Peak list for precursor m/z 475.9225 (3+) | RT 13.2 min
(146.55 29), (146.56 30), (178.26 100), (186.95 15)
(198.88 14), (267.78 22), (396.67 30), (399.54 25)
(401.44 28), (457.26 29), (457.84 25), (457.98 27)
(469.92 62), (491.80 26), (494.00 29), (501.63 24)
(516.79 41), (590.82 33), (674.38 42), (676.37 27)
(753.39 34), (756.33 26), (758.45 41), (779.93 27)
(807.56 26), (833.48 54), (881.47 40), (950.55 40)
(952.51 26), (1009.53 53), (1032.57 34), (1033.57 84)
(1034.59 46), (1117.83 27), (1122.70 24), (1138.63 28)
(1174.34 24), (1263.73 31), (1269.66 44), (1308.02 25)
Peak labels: 674.38 (z5); 1032.57 (z8 +EKT); 516.79 (z8²⁺); 753.39 (c6); 881.47 (c7 +K); 1009.53 (c8 +Q); 1033.57 (z8+H); 469.92 (prec-H2O³⁺)
Candidate peptides: {"ETFEKTKQKMR": "likely, 75%"}

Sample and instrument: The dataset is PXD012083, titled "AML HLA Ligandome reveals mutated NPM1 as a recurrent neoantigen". Organism of origin: Homo sapiens. Experimental condition: clinical group: acute myeloid leukemia; extract: HLA-bound peptides (immunoprecipitation). These peptides were analyzed without prior protease digestion. The method of fragmentation was EThcD.